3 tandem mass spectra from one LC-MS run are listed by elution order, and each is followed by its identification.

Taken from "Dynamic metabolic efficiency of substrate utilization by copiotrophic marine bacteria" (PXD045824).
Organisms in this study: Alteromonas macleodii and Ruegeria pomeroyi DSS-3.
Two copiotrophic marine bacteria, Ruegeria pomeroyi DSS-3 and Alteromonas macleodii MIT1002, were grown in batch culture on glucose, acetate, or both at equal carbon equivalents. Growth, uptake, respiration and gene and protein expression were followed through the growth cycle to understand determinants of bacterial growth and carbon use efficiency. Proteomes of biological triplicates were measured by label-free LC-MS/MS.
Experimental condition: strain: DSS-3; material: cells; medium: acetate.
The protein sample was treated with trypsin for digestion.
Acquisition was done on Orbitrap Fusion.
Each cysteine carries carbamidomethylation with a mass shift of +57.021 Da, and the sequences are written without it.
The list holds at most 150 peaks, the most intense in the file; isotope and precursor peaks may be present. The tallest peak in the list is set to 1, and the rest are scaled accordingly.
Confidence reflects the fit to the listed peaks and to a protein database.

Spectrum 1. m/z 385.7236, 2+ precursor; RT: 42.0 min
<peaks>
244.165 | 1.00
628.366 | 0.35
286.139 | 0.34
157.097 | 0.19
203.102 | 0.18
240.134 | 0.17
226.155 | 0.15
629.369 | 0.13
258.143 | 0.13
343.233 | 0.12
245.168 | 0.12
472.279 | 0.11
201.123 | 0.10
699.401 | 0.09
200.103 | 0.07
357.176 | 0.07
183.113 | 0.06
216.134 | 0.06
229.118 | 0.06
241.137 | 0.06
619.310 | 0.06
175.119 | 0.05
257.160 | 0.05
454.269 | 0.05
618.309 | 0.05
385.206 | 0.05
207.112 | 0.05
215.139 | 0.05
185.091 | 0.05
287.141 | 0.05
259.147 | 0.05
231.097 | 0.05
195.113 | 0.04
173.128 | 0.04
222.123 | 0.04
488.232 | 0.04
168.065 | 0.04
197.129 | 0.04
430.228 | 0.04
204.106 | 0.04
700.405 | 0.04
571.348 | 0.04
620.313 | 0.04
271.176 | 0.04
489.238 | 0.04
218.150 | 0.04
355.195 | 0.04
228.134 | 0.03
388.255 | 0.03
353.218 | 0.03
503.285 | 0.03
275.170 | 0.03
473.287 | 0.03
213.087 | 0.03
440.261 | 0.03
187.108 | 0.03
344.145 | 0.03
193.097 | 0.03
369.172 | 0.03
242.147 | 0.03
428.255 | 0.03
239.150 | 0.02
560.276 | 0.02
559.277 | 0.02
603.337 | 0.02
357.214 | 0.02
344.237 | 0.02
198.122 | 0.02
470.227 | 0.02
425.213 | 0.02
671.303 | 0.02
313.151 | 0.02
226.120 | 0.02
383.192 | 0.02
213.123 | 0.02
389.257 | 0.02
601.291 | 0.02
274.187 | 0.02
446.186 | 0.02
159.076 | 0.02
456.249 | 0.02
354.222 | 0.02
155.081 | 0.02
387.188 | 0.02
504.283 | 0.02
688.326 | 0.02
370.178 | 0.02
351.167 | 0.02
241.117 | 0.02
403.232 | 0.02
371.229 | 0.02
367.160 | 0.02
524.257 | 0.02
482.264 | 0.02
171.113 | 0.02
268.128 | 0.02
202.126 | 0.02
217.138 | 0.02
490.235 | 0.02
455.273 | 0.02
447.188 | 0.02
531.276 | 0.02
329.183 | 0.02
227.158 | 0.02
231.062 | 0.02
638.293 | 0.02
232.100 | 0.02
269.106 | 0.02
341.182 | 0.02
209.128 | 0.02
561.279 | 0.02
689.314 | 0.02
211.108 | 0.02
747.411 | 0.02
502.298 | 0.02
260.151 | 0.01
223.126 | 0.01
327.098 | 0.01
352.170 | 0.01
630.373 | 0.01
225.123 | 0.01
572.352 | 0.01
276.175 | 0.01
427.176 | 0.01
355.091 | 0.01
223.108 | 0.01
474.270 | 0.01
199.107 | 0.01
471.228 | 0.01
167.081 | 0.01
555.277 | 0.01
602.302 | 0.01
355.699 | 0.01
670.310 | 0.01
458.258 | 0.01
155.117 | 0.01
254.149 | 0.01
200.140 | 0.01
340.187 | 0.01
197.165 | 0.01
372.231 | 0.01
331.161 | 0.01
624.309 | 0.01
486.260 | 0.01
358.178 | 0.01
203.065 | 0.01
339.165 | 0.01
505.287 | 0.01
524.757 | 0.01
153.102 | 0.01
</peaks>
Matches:
- AAGVEVPK, probability 99%
Mods: none
Explained intensity: 44%
Cleavages seen: 6 of 7
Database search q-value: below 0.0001
Labelled peaks: 200.103 b_3 | 226.155 y_2-H2O | 227.158 y_2-H2O isotope | 228.134 internal AGV | 244.165 y_2 | 245.168 y_2 isotope | 268.128 internal GVE-H2O | 286.139 internal GVE | 287.141 internal GVE isotope | 343.233 y_3 | 344.237 y_3 isotope | 357.176 internal AGVE | 358.178 internal AGVE isotope | 385.206 internal GVEV | 454.269 y_4-H2O | 455.273 y_4-H2O isotope | 472.279 y_4 | 473.287 y_4 isotope | 571.348 y_5 | 572.352 y_5 isotope | 628.366 y_6 | 629.369 y_6 isotope | 630.373 y_6 2nd isotope | 699.401 y_7 | 700.405 y_7 isotope

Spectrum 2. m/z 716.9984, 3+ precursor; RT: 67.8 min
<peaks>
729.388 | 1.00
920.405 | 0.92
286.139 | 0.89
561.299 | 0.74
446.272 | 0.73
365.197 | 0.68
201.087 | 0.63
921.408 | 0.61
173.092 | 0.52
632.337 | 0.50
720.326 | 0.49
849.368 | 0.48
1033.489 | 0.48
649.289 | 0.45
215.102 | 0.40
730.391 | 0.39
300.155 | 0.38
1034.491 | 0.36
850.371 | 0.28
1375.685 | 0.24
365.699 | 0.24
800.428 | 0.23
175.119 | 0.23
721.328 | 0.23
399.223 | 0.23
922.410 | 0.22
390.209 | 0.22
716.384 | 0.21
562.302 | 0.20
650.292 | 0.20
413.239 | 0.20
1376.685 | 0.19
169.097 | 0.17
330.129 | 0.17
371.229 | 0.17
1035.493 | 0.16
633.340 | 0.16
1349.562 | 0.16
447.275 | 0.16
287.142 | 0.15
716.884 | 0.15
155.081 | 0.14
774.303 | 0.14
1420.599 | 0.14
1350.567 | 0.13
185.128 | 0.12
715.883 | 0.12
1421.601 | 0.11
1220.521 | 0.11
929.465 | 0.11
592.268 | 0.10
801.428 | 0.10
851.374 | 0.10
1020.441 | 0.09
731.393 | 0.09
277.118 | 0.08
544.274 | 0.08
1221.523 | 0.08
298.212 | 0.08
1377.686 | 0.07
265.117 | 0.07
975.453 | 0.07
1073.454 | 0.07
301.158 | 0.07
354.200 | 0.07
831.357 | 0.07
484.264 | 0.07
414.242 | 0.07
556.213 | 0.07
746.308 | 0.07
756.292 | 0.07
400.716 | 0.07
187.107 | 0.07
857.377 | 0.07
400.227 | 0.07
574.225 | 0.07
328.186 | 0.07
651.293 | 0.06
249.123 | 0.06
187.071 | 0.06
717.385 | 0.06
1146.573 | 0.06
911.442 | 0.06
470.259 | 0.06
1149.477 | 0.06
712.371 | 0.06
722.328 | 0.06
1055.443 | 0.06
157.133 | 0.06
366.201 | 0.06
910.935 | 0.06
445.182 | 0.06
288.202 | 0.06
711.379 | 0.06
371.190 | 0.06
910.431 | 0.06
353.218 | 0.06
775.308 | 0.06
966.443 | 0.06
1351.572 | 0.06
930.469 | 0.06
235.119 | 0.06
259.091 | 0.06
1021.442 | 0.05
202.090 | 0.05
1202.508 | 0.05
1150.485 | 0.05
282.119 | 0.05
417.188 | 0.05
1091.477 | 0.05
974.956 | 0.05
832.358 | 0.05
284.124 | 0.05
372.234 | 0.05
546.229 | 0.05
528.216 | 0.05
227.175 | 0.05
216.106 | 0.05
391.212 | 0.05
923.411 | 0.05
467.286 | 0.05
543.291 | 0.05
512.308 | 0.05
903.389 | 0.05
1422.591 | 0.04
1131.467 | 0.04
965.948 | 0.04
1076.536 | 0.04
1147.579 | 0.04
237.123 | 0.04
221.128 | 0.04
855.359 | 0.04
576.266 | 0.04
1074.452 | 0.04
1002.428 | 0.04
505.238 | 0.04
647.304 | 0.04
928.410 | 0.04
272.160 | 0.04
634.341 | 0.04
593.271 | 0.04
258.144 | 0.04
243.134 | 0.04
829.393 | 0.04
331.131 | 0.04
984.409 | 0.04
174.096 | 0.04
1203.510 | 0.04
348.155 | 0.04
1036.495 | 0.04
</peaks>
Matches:
- AEEYGSHPTTFEAPADGTIR, probability 99%
Mods: none
Explained intensity: 50%
Cleavages seen: 12 of 19
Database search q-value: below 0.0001
Labelled peaks: 169.097 internal AP | 173.092 a_2 | 174.096 a_2 isotope | 175.119 y_1 | 187.071 internal AD | 201.087 b_2 | 202.090 b_2 isotope | 221.128 internal TF-CO | 235.119 internal HP | 249.123 internal TF | 259.091 internal EE | 272.160 internal GTI | 277.118 internal FE | 282.119 internal GSH | 284.124 internal PAD | 288.202 y_2 | 300.155 internal PTT | 301.158 internal PTT isotope | 330.129 b_3 | 331.131 b_3 isotope | 348.155 internal FEA | 365.197 y_7^2+ | 365.699 y_7^2+ isotope | 366.201 y_7^2+ 2nd isotope | 400.716 y_8^2+ | 445.182 internal YGSH | 446.272 y_4 | 447.275 y_4 isotope | 543.291 y_5-H2O | 544.274 y_5-NH3 | 561.299 y_5 | 562.302 y_5 isotope | 576.266 internal PTTFE | 632.337 y_6 | 633.340 y_6 isotope | 634.341 y_6 2nd isotope | 647.304 internal PTTFEA | 711.379 y_7-H2O | 729.388 y_7 | 730.391 y_7 isotope | 731.393 y_7 2nd isotope | 746.308 a_7 | 756.292 b_7-H2O | 774.303 b_7 | 775.308 b_7 isotope | 800.428 y_8 | 801.428 y_8 isotope | 910.431 y_17^2+ | 910.935 y_17^2+ isotope | 911.442 y_17^2+ 2nd isotope | 929.465 y_9 | 930.469 y_9 isotope | 965.948 y_18-H2O^2+ | 966.443 y_18-NH3^2+ | 974.956 y_18^2+ | 975.453 y_18^2+ isotope | 1055.443 b_10-H2O | 1073.454 b_10 | 1074.452 b_10 isotope | 1076.536 y_10 | 1202.508 b_11-H2O | 1203.510 b_11-H2O isotope | 1220.521 b_11 | 1221.523 b_11 isotope | 1349.562 b_12 | 1350.567 b_12 isotope | 1351.572 b_12 2nd isotope | 1375.685 y_13 | 1376.685 y_13 isotope | 1377.686 y_13 2nd isotope | 1420.599 b_13 | 1421.601 b_13 isotope
Another precursor seems to contribute: VDALLAEAGSDNTR (2+, m/z 716.36): 215.102 b_2 | 286.139 b_3 | 390.209 y_3 | 399.223 b_4 | 505.238 y_4 | 512.308 b_5 | 592.268 y_5 | 649.289 y_6 | 720.326 y_7 | 849.368 y_8 | 920.405 y_9 | 1033.489 y_10 | 1146.573 y_11

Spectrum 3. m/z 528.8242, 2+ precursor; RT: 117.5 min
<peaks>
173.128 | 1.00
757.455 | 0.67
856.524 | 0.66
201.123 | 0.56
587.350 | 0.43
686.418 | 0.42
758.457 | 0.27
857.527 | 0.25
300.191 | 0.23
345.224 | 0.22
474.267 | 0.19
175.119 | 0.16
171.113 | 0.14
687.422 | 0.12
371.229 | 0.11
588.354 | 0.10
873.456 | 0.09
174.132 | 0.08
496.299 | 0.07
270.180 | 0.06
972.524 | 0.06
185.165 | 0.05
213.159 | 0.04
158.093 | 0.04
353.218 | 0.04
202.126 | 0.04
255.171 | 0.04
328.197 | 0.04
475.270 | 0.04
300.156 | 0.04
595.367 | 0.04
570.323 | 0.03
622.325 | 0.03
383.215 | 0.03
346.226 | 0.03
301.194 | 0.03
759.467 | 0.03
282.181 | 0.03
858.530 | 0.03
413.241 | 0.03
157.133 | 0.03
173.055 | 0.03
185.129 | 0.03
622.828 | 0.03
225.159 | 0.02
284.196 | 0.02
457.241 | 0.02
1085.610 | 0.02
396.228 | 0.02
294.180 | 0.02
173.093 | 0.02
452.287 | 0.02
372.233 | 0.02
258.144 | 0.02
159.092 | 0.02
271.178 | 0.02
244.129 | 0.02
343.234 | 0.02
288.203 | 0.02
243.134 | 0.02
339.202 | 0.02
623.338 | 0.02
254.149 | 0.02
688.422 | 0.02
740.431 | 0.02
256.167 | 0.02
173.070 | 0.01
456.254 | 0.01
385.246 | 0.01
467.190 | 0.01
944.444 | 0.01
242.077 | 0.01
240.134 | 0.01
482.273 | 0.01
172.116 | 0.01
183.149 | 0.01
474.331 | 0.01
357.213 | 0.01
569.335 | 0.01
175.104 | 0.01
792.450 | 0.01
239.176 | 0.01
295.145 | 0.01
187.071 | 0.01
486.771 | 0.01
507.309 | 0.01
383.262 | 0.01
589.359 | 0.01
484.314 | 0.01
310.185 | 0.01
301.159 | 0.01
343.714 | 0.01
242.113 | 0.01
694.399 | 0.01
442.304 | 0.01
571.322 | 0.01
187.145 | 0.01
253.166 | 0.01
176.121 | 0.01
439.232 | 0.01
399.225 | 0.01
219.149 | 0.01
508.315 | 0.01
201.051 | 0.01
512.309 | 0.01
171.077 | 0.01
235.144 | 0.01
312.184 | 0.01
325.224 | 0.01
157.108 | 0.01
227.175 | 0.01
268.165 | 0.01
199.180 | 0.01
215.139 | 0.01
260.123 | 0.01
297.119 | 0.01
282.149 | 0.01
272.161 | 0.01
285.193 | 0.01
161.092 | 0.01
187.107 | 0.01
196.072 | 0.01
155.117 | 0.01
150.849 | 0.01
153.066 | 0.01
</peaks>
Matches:
- SIVAVLEGLR, probability 99%
Mods: none
Explained intensity: 87%
Cleavages seen: 8 of 9
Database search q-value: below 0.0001
Labelled peaks: 157.108 y_1-H2O | 158.093 y_1-NH3 | 171.113 internal VA | 172.116 internal VA isotope | 173.128 a_2 | 174.132 a_2 isotope | 175.119 y_1 | 176.121 y_1 isotope | 185.165 internal IV-CO | 187.071 internal EG | 201.123 b_2 | 202.126 b_2 isotope | 213.159 internal IV | 215.139 internal LE-CO | 243.134 internal LE | 270.180 internal VAV | 271.178 y_2-NH3 | 282.181 b_3-H2O | 284.196 internal IVA | 288.203 y_2 | 294.180 y_5^2+ | 300.156 internal LEG | 300.191 b_3 | 301.159 internal LEG isotope | 301.194 b_3 isotope | 328.197 y_3-NH3 | 343.234 a_4 | 343.714 y_6^2+ | 345.224 y_3 | 346.226 y_3 isotope | 353.218 b_4-H2O | 371.229 b_4 | 372.233 b_4 isotope | 383.262 internal IVAV | 399.225 internal VLEG | 413.241 internal AVLE | 452.287 b_5-H2O | 456.254 y_4-H2O | 457.241 y_4-NH3 | 474.267 y_4 | 475.270 y_4 isotope | 569.335 y_5-H2O | 570.323 y_5-NH3 | 571.322 y_5-NH3 isotope | 587.350 y_5 | 588.354 y_5 isotope | 589.359 y_5 2nd isotope | 686.418 y_6 | 687.422 y_6 isotope | 688.422 y_6 2nd isotope | 740.431 y_7-NH3 | 757.455 y_7 | 758.457 y_7 isotope | 856.524 y_8 | 857.527 y_8 isotope | 858.530 y_8 2nd isotope